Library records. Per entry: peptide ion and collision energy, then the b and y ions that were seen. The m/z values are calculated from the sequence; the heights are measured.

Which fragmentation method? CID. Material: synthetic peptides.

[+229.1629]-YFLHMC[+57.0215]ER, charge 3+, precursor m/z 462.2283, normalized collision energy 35
175.12 <0.09> (y1)
298.12 <0.02> (y4^2)
304.16 <0.03> (y2)
366.65 <0.34> (y5^2)
393.23 <0.06> (b1)
395.73 <0.56> (b4^2)
423.19 <0.02> (y6^2)
464.19 <0.02> (y3)
496.73 <0.03> (y7^2)
540.30 <0.32> (b2)
541.26 <0.13> (b6^2)
595.23 <1.00> (y4)
605.78 <0.19> (b7^2)
653.39 <0.97> (b3)
732.29 <0.15> (y5)
790.44 <0.05> (b4)

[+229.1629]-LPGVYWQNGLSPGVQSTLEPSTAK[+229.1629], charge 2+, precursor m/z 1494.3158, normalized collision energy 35
447.31 <0.02> (y2)
497.33 <0.02> (b3)
548.36 <0.04> (y3)
596.40 <0.08> (b4)
635.39 <0.02> (y4)
732.45 <1.00> (y5)
759.46 <0.14> (b5)
861.49 <0.16> (y6)
901.00 <0.01> (y16^2)
945.54 <0.08> (b6)
974.57 <0.10> (y7)
1073.60 <0.16> (b7)
1075.62 <0.12> (y8)
1162.65 <0.22> (y9)
1187.64 <0.15> (b8)
1196.62 <0.01> (y20^2)
1244.66 <0.11> (b9)
1246.16 <0.07> (y21^2)
1274.67 <0.04> (y22^2)
1290.71 <0.20> (y10)
1323.19 <0.33> (y23^2)
1357.75 <0.38> (b10)
1389.78 <0.04> (y11)
1444.78 <0.64> (b11)
1446.80 <0.15> (y12)
1541.83 <0.02> (b12)
1543.85 <0.80> (y13)
1598.85 <0.03> (b13)
1630.88 <0.38> (y14)
1697.92 <0.12> (b14)
1743.97 <0.05> (y15)
1800.99 <0.13> (y16)
1825.98 <0.08> (b15)
1913.01 <0.03> (b16)
1915.03 <0.15> (y17)

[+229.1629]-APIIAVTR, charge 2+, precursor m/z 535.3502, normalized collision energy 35
175.12 <0.09> (y1)
276.17 <0.01> (y2)
301.21 <0.40> (b1)
375.24 <0.01> (y3)
398.26 <0.02> (b2)
446.27 <0.04> (y4)
511.34 <0.11> (b3)
559.36 <0.05> (y5)
624.43 <0.22> (b4)
672.44 <0.02> (y6)
695.47 <0.34> (b5)
769.49 <1.00> (y7)
794.53 <0.23> (b6)
895.58 <0.13> (b7)

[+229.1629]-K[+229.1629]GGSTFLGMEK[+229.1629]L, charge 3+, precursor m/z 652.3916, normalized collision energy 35
518.81 <1.00> (b6^2)
575.36 <1.00> (b7^2)
603.87 <1.00> (b8^2)
618.40 <0.33> (y3)
627.85 <1.00> (y9^2)
806.46 <0.67> (y5)

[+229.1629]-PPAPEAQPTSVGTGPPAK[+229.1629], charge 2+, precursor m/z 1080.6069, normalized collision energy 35
376.28 <0.17> (y1)
424.28 <0.02> (b2)
447.31 <0.03> (y2)
495.31 <0.34> (b3)
544.37 <0.14> (y3)
641.42 <0.63> (y4)
698.44 <0.49> (y5)
720.41 <0.02> (y13^2)
721.41 <0.27> (b5)
792.45 <0.24> (b6)
799.49 <0.15> (y6)
833.45 <0.03> (y15^2)
856.51 <0.75> (y7)
868.97 <0.01> (y16^2)
920.50 <1.00> (b7)
955.58 <0.18> (y8)
1017.56 <0.04> (b8)
1042.61 <0.14> (y9)
1118.60 <0.10> (b9)
1143.66 <0.05> (y10)
1205.64 <0.17> (b10)
1240.71 <0.83> (y11)
1304.70 <0.39> (b11)
1361.73 <0.14> (b12)
1368.77 <0.07> (y12)
1439.81 <0.20> (y13)
1462.77 <0.22> (b13)
1519.80 <0.32> (b14)
1568.85 <0.01> (y14)
1665.90 <0.31> (y15)
1736.94 <0.03> (y16)
1784.94 <0.09> (b17)
1833.99 <0.15> (y17)

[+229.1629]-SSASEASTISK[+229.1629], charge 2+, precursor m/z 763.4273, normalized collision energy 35
317.20 <0.11> (b1)
376.28 <0.56> (y1)
404.23 <0.23> (b2)
418.26 <0.01> (y6^2)
463.31 <0.72> (y2)
475.27 <0.28> (b3)
482.78 <0.01> (y7^2)
526.30 <0.02> (y8^2)
561.81 <0.02> (y9^2)
562.30 <0.22> (b4)
576.39 <0.31> (y3)
605.33 <0.01> (y10^2)
677.44 <0.43> (y4)
691.35 <1.00> (b5)
835.51 <0.77> (y6)
849.42 <0.30> (b7)
950.46 <0.26> (b8)
964.55 <0.24> (y7)
1051.58 <0.39> (y8)
1063.55 <0.28> (b9)
1122.62 <0.18> (y9)
1150.58 <0.29> (b10)
1209.65 <0.30> (y10)

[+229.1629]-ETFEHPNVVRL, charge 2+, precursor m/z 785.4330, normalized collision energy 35
359.21 <0.28> (b1)
387.27 <0.02> (y3)
437.22 <0.02> (b5^2)
460.26 <0.08> (b2)
485.75 <0.01> (b6^2)
486.34 <0.03> (y4)
542.77 <0.11> (b7^2)
555.81 <0.02> (y9^2)
592.30 <0.19> (b8^2)
600.38 <0.03> (y5)
606.33 <0.04> (y10^2)
607.33 <0.16> (b3)
641.84 <0.11> (b9^2)
697.44 <0.48> (y6)
719.89 <0.52> (b10^2)
736.37 <0.77> (b4)
834.49 <0.67> (y7)
873.43 <0.41> (b5)
963.54 <0.09> (y8)
1084.53 <0.02> (b7)
1110.61 <0.10> (y9)
1183.59 <0.03> (b8)
1211.65 <1.00> (y10)
1282.66 <0.05> (b9)

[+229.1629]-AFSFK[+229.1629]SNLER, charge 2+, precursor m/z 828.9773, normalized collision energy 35
301.21 <0.19> (b1)
304.16 <0.02> (y2)
417.25 <0.04> (y3)
448.28 <0.17> (b2)
488.29 <0.02> (y6^2)
520.32 <0.08> (b5^2)
531.29 <0.07> (y4)
535.31 <0.13> (b3)
561.83 <0.07> (y7^2)
563.84 <0.05> (b6^2)
605.34 <0.09> (y8^2)
618.32 <0.20> (y5)
620.86 <0.34> (b7^2)
677.40 <0.29> (b8^2)
678.88 <0.30> (y9^2)
682.38 <0.07> (b4)
741.92 <1.00> (b9^2)
975.58 <0.14> (y6)
1039.63 <0.18> (b5)
1122.65 <0.15> (y7)
1126.67 <0.05> (b6)
1209.68 <0.28> (y8)
1240.71 <0.09> (b7)
1353.79 <0.07> (b8)
1356.75 <0.27> (y9)
1482.84 <0.58> (b9)

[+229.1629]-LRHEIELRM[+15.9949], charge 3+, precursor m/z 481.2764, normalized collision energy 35
383.23 <0.25> (b4^2)
435.24 <0.25> (y3)
439.77 <0.12> (b5^2)
472.24 <0.38> (y7^2)
504.30 <1.00> (b6^2)
560.84 <0.12> (b7^2)
638.89 <0.25> (b8^2)

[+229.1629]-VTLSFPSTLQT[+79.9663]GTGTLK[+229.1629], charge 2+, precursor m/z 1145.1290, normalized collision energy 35
329.24 <0.06> (b1)
376.28 <0.39> (y1)
430.29 <0.18> (b2)
489.36 <0.10> (y2)
543.37 <0.33> (b3)
557.79 <0.03> (y8^2)
590.41 <0.09> (y3)
614.33 <0.14> (y9^2)
630.40 <0.45> (b4)
647.43 <0.22> (y4)
664.85 <0.02> (y10^2)
708.37 <0.05> (y11^2)
748.48 <0.11> (y5)
756.90 <0.11> (y12^2)
777.47 <0.73> (b5)
805.50 <1.00> (y6)
830.43 <0.07> (y13^2)
873.95 <0.08> (y14^2)
874.52 <0.47> (b6)
930.49 <0.24> (y15^2)
961.56 <0.13> (b7)
981.01 <0.11> (y16^2)
986.51 <0.16> (y7)
1062.60 <0.18> (b8)
1114.57 <0.25> (y8)
1175.69 <0.20> (b9)
1227.65 <0.06> (y9)
1303.75 <0.22> (b10)
1328.70 <0.08> (y10)
1415.73 <0.57> (y11)
1512.79 <0.41> (y12)
1541.78 <0.02> (b12)
1642.83 <0.03> (b13)
1659.86 <0.04> (y13)
1699.85 <0.03> (b14)
1746.89 <0.15> (y14)
1800.90 <0.02> (b15)
1859.97 <0.04> (y15)
1913.98 <0.09> (b16)
1961.02 <0.05> (y16)

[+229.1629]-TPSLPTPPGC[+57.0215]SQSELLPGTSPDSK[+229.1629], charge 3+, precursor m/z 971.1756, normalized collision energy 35
331.22 <0.06> (b1)
376.28 <0.05> (y1)
463.31 <0.05> (y2)
509.27 <0.17> (y8^2)
515.30 <0.04> (b3)
565.82 <0.05> (y9^2)
578.33 <0.02> (y3)
622.36 <0.02> (y10^2)
628.39 <0.17> (b4)
675.39 <0.16> (y4)
686.88 <0.01> (y11^2)
730.40 <0.01> (y12^2)
762.42 <0.15> (y5)
794.42 <0.02> (y13^2)
826.49 <0.56> (b6)
837.94 <0.02> (y14^2)
863.47 <0.06> (y6)
917.96 <0.03> (y15^2)
920.49 <0.04> (y7)
923.54 <0.03> (b7)
994.99 <0.01> (y17^2)
1017.54 <1.00> (y8)
1020.59 <0.02> (b8)
1043.52 <0.19> (y18^2)
1077.61 <0.02> (b9)
1130.63 <0.07> (y9)
1142.57 <0.05> (y20^2)
1199.11 <0.01> (y21^2)
1237.64 <0.02> (b10)
1242.63 <0.02> (y22^2)
1243.71 <0.04> (y10)
1291.15 <0.02> (y23^2)
1324.68 <0.02> (b11)
1452.74 <0.03> (b12)
1781.89 <0.02> (b15)
1894.98 <0.08> (b16)